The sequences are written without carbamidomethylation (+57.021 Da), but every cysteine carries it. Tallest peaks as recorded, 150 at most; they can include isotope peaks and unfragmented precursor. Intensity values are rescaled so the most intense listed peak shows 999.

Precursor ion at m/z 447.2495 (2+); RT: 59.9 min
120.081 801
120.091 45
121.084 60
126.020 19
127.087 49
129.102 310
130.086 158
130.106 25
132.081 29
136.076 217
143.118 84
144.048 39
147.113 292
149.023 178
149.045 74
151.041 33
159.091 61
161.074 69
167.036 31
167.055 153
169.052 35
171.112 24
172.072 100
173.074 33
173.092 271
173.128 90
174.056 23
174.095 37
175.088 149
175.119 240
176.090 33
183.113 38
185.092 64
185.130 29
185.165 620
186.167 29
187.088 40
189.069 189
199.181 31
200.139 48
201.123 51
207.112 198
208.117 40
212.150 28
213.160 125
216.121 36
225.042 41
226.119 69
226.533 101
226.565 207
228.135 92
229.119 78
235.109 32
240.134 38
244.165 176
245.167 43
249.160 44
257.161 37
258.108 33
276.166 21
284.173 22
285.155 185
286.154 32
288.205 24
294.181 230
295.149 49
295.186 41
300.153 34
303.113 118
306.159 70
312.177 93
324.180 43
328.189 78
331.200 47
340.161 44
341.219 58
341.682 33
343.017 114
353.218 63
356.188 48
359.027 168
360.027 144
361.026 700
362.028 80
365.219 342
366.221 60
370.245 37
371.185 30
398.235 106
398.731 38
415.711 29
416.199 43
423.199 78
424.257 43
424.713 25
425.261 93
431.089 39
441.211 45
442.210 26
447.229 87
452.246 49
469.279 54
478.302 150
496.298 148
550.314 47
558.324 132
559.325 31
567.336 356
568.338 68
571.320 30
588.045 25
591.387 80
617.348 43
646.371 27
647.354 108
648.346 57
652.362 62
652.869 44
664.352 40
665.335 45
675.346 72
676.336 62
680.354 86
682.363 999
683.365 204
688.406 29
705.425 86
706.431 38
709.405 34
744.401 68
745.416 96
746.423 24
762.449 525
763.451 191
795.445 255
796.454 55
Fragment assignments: 147.113 [y(1) +K]; 294.181 [y(2) +F]; 365.219 [y(3) +A]; 478.302 [y(4) +I]; 591.387 [y(5) +L]; 705.425 [y(6) +N]; 353.218 [y(6)++]; 762.449 [y(7) +G]; 189.069 [b(2) +MG]; 303.113 [b(3) +N]; 416.199 [b(4) +L]; 129.102 [y(1)-H2O]; 130.086 [y(1)-NH3]; 688.406 [y(6)-NH3]; 745.416 [y(7)-NH3]; 161.074 [a(2)]; 285.155 [int(GNL)]; 341.219 [int(NLI)]; 120.081 [imm F]; 121.084 [imm F iso1]; 130.106 [y(1)-H2O iso1]; 295.186 [y(2) iso1]; 366.221 [y(3) iso1]; 706.431 [y(6) iso1]; 746.423 [y(7)-NH3 iso1]; 763.451 [y(7) iso1]
Best match: MGNLIAFK 99%
Elemental formula: C41H68N10O10S
Monoisotopic mass: 892.4841 Da
Error: +0.4 ppm
Bonds covered: 7 of 7
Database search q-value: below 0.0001
From protein: Peptidase family protein (Ferpe_1344, H9UD28)
Location: 41-48
Taxon: Fervidobacterium pennivorans

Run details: This one is from Fervidobacterium pennivorans DSM 9078. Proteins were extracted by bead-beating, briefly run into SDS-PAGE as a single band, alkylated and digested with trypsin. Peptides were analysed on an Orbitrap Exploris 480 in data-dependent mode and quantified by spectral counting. Sample details: strain: DSM 9078; genome: CP003260. Protein digestion was performed with trypsin. The spectra were recorded on Orbitrap Exploris 480.